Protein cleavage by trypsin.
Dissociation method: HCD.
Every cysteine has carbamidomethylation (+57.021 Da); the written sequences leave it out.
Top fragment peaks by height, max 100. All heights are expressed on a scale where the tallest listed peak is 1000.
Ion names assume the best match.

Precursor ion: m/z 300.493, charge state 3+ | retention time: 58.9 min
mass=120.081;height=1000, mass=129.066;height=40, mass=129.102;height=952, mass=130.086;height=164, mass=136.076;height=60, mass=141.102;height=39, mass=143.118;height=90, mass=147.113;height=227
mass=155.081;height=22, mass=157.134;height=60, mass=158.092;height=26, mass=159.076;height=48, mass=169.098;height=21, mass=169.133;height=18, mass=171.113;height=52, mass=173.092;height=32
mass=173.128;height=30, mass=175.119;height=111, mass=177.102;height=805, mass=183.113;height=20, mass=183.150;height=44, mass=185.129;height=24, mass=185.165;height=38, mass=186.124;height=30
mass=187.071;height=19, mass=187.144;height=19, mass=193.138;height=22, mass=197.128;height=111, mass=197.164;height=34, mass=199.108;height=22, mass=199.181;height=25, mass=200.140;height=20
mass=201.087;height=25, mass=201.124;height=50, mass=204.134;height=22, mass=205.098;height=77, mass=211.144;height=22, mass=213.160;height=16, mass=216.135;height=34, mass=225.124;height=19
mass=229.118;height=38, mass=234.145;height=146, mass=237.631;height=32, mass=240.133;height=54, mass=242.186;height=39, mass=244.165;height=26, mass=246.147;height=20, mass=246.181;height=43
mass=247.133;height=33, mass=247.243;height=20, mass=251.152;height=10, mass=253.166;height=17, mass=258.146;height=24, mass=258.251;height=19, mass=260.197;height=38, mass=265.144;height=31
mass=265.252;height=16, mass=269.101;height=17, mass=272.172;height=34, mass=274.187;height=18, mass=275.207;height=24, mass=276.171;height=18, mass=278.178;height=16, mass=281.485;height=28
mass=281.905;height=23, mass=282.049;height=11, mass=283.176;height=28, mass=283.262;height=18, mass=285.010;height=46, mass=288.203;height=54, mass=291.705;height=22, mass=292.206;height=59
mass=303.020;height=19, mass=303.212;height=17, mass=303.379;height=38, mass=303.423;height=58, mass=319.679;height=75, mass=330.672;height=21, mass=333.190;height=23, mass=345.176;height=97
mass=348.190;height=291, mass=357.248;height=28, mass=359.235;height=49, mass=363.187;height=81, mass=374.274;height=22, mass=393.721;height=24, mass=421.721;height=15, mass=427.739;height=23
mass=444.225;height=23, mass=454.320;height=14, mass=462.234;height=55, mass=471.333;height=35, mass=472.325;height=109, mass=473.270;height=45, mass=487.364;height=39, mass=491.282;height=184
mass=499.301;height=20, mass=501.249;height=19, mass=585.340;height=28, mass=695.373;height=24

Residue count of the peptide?
Residues: 8.

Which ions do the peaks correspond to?
y1 +K at 147.113 | y2 +S at 234.145 | y3 +E at 363.187 | y4 +K at 491.282 | y4++ at 246.147 | y5++ +F at 319.679 | y6 +G at 695.373 | y6++ at 348.190 | y7++ +F at 421.721 | y7+++ at 281.485 | b2 +GF at 205.098 | y1-H2O at 129.102 | y1-NH3 at 130.086 | y2-H2O at 216.135 | y3-H2O at 345.176 | y3-H2O++ at 173.092 | y4-H2O at 473.270 | y4-NH3++ at 237.631 | a2 at 177.102 | int(KE-H2O) at 240.133 | int(KE) at 258.146 | int(FK) at 276.171 | int(GFK) at 333.190 | int(GFKE) at 462.234 | immonium F at 120.081

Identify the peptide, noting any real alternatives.
* GFGFKESK, 0.99